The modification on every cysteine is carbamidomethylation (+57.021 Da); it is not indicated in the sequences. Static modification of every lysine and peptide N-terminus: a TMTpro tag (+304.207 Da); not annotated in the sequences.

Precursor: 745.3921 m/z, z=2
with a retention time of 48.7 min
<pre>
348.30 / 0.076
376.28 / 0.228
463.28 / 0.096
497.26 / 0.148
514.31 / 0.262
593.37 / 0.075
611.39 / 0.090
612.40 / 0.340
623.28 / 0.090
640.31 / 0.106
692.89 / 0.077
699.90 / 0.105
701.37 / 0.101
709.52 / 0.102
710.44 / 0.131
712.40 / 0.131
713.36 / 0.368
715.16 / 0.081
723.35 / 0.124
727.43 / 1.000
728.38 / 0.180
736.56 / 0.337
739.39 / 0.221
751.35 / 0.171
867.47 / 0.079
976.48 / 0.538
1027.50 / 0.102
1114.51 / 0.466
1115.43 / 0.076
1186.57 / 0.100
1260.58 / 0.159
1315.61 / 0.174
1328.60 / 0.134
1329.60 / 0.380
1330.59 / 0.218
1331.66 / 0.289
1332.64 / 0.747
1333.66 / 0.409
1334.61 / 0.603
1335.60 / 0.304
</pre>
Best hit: ASCQPQPLER
Match confidence: very strong, 99%
PTMs: only the fixed ones
Elemental formula: C56[13C]7H105N17[15N]2O20S
Explained intensity: 35%
Backbone bonds with an ion: 7 of 9
Interpreted peaks: b6 at 976.48, y9 at 1114.51, precursor-H2O^2 at 736.56, y4 at 514.31, b1 at 376.28, y6 at 739.39, b9 at 1315.61, b4 at 751.35, y4-NH3 at 497.26, a4 at 723.35, y8 at 1027.50, b8 at 1186.57, b2 at 463.28, b3 at 623.28, y7 at 867.47, y9 iso1 at 1115.43, a1 at 348.30

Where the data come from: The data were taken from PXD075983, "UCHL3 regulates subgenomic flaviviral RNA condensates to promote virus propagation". Organism: Homo sapiens. Conditions of this sample: strain: HEK293; material: streptavidin pulldown of cell lysate; extract: biotinylated proteins (BASU proximity labelling, streptavidin enrichment); mixed conditions: ZIKV sfRNA-BoxB or control RNA motif, Zika virus or mock infection. Protease: trypsin. MS/MS on Q Exactive HF, fragmentation by CID. Fragment masses are of low resolution, good to about 0.5 m/z.